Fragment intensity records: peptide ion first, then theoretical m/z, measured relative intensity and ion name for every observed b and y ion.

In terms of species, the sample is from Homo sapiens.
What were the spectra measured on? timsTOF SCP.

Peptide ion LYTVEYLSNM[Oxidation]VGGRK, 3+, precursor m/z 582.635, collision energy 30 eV
303.214[6186] <y2+>
360.235[8202] <y3+>
378.202[4675] <b3+>
417.257[5683] <y4+>
432.721[9999] <y8++>
477.271[8559] <b4+>
516.325[5180] <y5+>
570.795[6332] <y10++>
635.316[8705] <y11++>
684.851[7841] <y12++>
735.375[6977] <y13++>
777.404[6186] <y7+>
816.906[7192] <y14++>
864.436[2014] <y8+>
977.520[3669] <y9+>
1140.583[3022] <y10+>

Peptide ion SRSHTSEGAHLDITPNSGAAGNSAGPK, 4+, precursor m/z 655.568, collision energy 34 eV
244.166[4904] <y2+>
301.187[3510] <y3+>
331.172[1875] <b3+>
372.224[4807] <y4+>
415.212[4279] <y10++>
421.691[3462] <b8++>
457.210[4807] <b9++>
459.256[4231] <y5+>
468.231[3750] <b4+>
525.739[6537] <b10++>
564.276[7065] <y13++>
573.299[2644] <y6+>
614.799[4279] <y14++>
630.321[9999] <y7+>
639.795[5478] <b12++>
656.311[4182] <b6+>
696.337[3894] <b13++>
701.358[6489] <y8+>
746.861[9228] <b14++>
772.395[4231] <y9+>
829.416[4855] <y10+>
842.375[2019] <b8+>
852.408[6728] <b16++>
889.445[2500] <y19++>
913.412[3989] <b9+>
916.448[4038] <y11+>
924.435[4375] <b18++>
959.954[2500] <b19++>
1030.491[3174] <y12+>
1050.471[2115] <b10+>
1127.544[2837] <y13+>

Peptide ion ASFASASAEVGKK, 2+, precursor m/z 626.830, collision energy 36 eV
306.145[8017] <b3+>
332.229[4782] <y3+>
377.182[3767] <b4+>
431.298[1498] <y4+>
464.214[4782] <b5+>
535.251[2995] <b6+>
560.340[9276] <y5+>
631.377[4008] <y6+>
693.320[3913] <b8+>
718.409[6762] <y7+>
789.446[7582] <y8+>
876.479[9999] <y9+>
947.516[6572] <y10+>
1094.584[1063] <y11+>

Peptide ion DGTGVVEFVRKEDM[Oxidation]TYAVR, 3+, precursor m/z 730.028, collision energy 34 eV
274.103[4521] <b3+>
430.193[5956] <b5+>
658.304[3698] <b7+>
756.371[4245] <y6+>
765.890[5683] <y12++>
805.373[616] <b8+>
830.412[8490] <y13++>
871.398[8905] <y7+>
879.946[7260] <y14++>
957.991[9999] <y16++>

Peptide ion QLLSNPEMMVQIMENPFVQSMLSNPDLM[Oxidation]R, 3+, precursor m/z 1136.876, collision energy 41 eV
322.154[4609] <y2+>
355.234[7944] <b3+>
435.238[5458] <y3+>
550.265[2198] <y4+>
556.309[4255] <b5+>
647.318[8295] <y5+>
654.308[6171] <y11++>
761.361[7089] <y6+>
782.404[9999] <b7+>
825.903[2837] <y14++>
848.393[7729] <y7+>
913.445[4397] <b8+>
947.445[2553] <y16++>
961.477[6171] <y8+>
1012.966[5888] <y17++>
1044.485[1631] <b9+>
1092.518[4538] <y9+>
1143.554[3901] <b10+>
1179.550[2553] <y10+>
1183.071[8368] <y20++>
1307.608[4326] <y11+>
1314.112[8227] <y22++>
1427.159[9008] <y24++>

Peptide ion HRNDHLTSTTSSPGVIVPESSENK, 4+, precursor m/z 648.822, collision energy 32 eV
261.156[4250] <y2+>
477.230[6122] <y4+>
564.262[5248] <y5+>
669.313[9999] <b12++>
746.350[3501] <b14++>
790.358[4687] <y7+>
795.885[5497] <b15++>
852.427[8686] <b16++>
889.426[5000] <y8+>

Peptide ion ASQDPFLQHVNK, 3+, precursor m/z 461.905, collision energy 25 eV
287.135[5693] <b3+>
360.224[3669] <y3+>
369.716[7870] <y6++>
402.162[7714] <b4+>
443.251[6171] <y7++>
491.777[4787] <y8++>
497.283[5532] <y4+>
549.291[9999] <y9++>
613.320[5424] <y10++>
625.342[6118] <y5+>
646.283[3935] <b6+>
656.836[4467] <y11++>
738.426[1277] <y6+>
885.494[4946] <y7+>
982.547[1701] <y8+>
1097.574[2607] <y9+>

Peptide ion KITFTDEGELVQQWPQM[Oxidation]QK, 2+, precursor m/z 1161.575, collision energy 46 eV
550.265[5419] <y4+>
647.318[9438] <y5+>
706.377[6357] <b6+>
833.397[8969] <y6+>
835.420[7475] <b7+>
1089.515[9999] <y8+>

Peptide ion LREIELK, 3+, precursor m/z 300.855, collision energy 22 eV
260.197[9857] <y2+>
270.192[4460] <b2+>
389.239[9999] <y3+>
394.237[7480] <y6++>
399.235[6620] <b3+>
512.319[720] <b4+>
641.362[5180] <b5+>

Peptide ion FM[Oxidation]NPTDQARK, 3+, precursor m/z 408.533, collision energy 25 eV
303.214[4707] <y2+>
374.251[5810] <y3+>
408.222[9999] <y7++>
409.154[9999] <b3+>
465.244[8012] <y8++>
502.310[7280] <y4+>
617.337[8383] <y5+>
718.384[6542] <y6+>
815.437[3015] <y7+>

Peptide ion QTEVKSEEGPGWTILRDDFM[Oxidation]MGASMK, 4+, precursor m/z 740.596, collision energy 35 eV
293.663[928] <b5++>
493.244[4226] <y5+>
586.320[9999] <b5+>
816.383[9174] <y14++>
909.423[9481] <y15++>
988.458[7114] <b9+>